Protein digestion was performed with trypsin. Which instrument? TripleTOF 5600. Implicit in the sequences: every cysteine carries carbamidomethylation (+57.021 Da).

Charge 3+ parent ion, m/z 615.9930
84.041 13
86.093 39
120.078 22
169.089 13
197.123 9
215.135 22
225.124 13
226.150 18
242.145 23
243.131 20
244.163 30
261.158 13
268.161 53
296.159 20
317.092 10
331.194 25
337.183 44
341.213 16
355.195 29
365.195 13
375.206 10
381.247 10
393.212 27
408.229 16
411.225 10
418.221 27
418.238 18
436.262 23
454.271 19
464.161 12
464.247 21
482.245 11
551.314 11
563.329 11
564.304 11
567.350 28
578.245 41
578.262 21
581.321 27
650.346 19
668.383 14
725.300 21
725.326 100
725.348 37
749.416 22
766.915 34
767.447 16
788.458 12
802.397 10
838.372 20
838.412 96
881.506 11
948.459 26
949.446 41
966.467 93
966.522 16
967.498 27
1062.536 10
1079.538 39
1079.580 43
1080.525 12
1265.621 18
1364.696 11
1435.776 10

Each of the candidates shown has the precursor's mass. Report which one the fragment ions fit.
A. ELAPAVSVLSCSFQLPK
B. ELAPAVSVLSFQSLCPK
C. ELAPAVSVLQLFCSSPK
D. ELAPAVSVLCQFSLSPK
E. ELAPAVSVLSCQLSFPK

(C)

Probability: 0.99
Annotated peaks: [(244.163, "y2 +PK"), (331.194, "y3 +S"), (578.262, "y5 +CS"), (725.326, "y6 +F"), (838.412, "y7 +L"), (966.467, "y8 +Q"), (1079.538, "y9 +L"), (1435.776, "y13"), (766.915, "y14++ +P"), (243.131, "b2 +EL"), (411.225, "b4 +AP"), (581.321, "b6 +AV"), (948.459, "y8-H2O"), (949.446, "y8-NH3"), (1062.536, "y9-NH3"), (225.124, "b2-H2O"), (296.159, "b3-H2O"), (393.212, "b4-H2O"), (464.247, "b5-H2O"), (563.329, "b6-H2O"), (650.346, "b7-H2O"), (749.416, "b8-H2O"), (215.135, "a2"), (261.158, "int LF"), (355.195, "int PAVS"), (567.350, "int PAVSVL")]